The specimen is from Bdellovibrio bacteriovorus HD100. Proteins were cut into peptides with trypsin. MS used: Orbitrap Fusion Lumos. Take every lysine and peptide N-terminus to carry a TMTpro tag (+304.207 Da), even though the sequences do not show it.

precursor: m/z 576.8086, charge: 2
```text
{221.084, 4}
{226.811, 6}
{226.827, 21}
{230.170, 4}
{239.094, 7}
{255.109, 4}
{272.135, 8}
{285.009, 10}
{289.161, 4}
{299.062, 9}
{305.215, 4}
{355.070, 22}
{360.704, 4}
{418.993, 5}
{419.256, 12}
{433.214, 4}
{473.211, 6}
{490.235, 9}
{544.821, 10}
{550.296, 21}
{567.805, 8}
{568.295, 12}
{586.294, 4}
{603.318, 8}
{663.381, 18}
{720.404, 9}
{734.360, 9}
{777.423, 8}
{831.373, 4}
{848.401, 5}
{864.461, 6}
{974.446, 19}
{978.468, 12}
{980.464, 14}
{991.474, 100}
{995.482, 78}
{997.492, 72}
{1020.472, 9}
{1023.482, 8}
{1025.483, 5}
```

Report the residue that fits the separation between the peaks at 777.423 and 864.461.
A residue mass of 87.032, that of serine (S), matches the observed gap of 87.038.

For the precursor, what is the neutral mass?
1151.603 Da, which is the difference m/z − 1.00728 multiplied by 2.

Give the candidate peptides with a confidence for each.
{"NMLGGSNR": "very high"}

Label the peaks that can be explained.
272.135 (y2-NH3), 289.161 (y2), 305.215 (tag ion), 419.256 (b1), 433.214 (y4), 473.211 (y5-NH3), 490.235 (y5), 550.296 (b2), 567.805 (parent-H2O 2+), 568.295 (parent-NH3 2+), 586.294 (y6-NH3), 603.318 (y6), 663.381 (b3), 720.404 (b4), 734.360 (y7), 777.423 (b5), 864.461 (b6)